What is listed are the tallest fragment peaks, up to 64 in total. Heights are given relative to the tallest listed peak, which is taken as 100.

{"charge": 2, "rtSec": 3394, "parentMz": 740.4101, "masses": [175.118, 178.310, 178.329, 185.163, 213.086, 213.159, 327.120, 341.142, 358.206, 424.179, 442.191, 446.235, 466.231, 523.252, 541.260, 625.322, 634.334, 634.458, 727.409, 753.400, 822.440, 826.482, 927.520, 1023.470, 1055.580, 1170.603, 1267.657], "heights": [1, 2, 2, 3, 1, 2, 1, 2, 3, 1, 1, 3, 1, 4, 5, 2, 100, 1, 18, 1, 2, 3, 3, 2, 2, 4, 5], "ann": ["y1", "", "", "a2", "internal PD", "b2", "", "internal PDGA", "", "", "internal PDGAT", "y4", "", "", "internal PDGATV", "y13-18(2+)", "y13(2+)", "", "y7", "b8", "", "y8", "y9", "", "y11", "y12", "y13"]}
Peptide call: LVPDGATVPALPSSR
Probability correct: 99%
Other contenders: none found
Calculated mass: 1478.8093 Da | Error: -2.5 ppm | Intensity explained: 90% | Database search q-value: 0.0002 | Residues the ladder does not order: L1-V2, G5-A6, P9-L11, P12-S14

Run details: Species in the dataset: Yarrowia lipolytica and Rhodotorula toruloides. Cryomilled cells lysed in SDS, reduced, NEM-alkylated, methanol-chloroform precipitated, UPS2 spiked, LysC/trypsin digested, medium-pH reverse-phase fractionated into 24 fractions; label-free DDA on nLC-1200 with Orbitrap Fusion Lumos, 90-min gradient. Recorded for this sample: strain: IFO0880; material: cells; method: label-free data-dependent acquisition, Orbitrap Fusion Lumos. Enzymatic digestion was performed using trypsin. Precursor fragmentation: HCD.